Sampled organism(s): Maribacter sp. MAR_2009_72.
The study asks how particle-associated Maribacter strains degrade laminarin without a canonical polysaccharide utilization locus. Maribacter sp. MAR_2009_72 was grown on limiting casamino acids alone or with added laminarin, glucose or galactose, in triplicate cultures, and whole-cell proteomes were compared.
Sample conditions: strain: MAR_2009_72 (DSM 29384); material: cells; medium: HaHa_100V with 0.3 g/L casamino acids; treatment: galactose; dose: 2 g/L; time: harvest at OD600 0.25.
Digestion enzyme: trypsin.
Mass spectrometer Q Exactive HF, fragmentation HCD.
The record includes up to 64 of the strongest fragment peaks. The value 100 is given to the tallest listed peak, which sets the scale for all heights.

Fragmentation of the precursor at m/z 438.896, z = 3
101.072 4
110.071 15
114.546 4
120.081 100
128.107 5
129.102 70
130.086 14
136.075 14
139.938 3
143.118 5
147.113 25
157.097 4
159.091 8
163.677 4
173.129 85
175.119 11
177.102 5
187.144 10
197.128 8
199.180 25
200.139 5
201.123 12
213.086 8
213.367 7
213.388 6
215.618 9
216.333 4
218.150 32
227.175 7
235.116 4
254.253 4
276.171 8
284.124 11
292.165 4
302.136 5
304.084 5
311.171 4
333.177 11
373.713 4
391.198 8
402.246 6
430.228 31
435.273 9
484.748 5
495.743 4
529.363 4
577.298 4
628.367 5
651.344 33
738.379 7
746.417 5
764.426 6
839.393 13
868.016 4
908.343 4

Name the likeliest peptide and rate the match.
1. SIFKDFFPN(deam)AK	99%

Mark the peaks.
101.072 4 ?
110.071 15 ?
114.546 4 ?
120.081 100 Imm-F
128.107 5 ?
129.102 70 y1-H2O
130.086 14 y1-NH3
136.075 14 ?
139.938 3 ?
143.118 5 ?
147.113 25 y1
157.097 4 ?
159.091 8 ?
163.677 4 ?
173.129 85 a2
175.119 11 ?
177.102 5 ?
187.144 10 ?
197.128 8 ?
199.180 25 ?
200.139 5 y2-H2O
201.123 12 b2
213.086 8 PN(deam) internal
213.367 7 ?
213.388 6 ?
215.618 9 y4²⁺
216.333 4 ?
218.150 32 y2
227.175 7 ?
235.116 4 ?
254.253 4 ?
276.171 8 FK internal
284.124 11 PN(deam)A internal
292.165 4 ?
302.136 5 ?
304.084 5 ?
311.171 4 ?
333.177 11 y3
373.713 4 ?
391.198 8 FKD internal
402.246 6 ?
430.228 31 y4
435.273 9 ?
484.748 5 ?
495.743 4 ?
529.363 4 ?
577.298 4 y5
628.367 5 ?
651.344 33 ?
738.379 7 b6
746.417 5 ?
764.426 6 ?
839.393 13 y7
868.016 4 ?
908.343 4 ?